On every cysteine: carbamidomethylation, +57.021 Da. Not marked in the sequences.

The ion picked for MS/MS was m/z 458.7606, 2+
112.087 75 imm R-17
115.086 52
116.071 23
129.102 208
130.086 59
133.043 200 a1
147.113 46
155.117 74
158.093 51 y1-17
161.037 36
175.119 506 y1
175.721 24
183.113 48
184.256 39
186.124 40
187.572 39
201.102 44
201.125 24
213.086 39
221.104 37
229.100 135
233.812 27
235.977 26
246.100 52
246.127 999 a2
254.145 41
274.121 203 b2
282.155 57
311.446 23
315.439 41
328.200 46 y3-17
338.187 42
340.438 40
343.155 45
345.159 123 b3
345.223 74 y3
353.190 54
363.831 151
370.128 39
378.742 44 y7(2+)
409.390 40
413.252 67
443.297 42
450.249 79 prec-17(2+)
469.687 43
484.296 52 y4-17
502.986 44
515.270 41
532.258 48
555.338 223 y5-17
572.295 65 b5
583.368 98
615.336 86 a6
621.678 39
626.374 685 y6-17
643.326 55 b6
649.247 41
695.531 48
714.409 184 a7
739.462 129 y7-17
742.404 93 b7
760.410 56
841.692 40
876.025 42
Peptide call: CLAARAVR, 98%
Modifications: only the fixed ones | Explained intensity: 63% | Neutral mass: 915.507 Da | Residues whose order the peaks leave open: A4-R5

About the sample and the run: Recorded for this sample: run type: standard. For these spectra the fragmentation method was HCD. Material: synthetic peptides.